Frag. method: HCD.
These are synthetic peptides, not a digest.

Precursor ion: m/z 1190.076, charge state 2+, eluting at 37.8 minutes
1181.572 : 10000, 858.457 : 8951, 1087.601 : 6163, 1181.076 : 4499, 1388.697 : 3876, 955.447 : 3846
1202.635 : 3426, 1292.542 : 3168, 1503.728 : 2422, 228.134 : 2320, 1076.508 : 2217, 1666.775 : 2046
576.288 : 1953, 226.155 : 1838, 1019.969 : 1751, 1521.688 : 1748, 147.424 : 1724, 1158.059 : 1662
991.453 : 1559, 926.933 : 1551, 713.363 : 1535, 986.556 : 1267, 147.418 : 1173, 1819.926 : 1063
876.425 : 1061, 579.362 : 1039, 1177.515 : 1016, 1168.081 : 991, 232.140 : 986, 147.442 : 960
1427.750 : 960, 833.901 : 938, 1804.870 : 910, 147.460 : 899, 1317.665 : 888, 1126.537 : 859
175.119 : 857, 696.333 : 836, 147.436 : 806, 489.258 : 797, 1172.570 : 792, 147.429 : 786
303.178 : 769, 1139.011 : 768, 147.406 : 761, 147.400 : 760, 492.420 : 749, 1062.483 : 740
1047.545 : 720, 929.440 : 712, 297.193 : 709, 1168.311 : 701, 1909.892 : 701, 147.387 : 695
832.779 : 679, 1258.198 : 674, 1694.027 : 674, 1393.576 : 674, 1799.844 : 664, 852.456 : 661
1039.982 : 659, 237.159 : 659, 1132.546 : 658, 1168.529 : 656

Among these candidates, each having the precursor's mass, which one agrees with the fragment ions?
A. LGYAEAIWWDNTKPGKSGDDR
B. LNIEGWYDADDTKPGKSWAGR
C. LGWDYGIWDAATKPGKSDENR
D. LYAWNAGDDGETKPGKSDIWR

Option B. Matched ions (b and y): 1 for A, 28 for B, 5 for C and 1 for D.

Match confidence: near certain, 99%
Peaks accounted for:
y1 175.119
internal-KP 226.155
b2 228.134
y2 232.140
y3 303.178
y4 489.258
y5 576.288
b6-NH3 696.333
b6 713.363
y15(2+) 833.901
y8 858.457
b7 876.425
y16(2+) 926.933
y17(2+) 955.447
y9 986.556
b8 991.453
y18(2+) 1019.969
b9 1062.483
y19(2+) 1076.508
y10 1087.601
b10 1177.515
precursor-H2O(2+) 1181.076
precursor-NH3(2+) 1181.572
y11 1202.635
b11 1292.542
y12 1317.665
y13 1388.697
b12 1393.576
y14 1503.728
b13 1521.688
y15 1666.775
y17 1909.892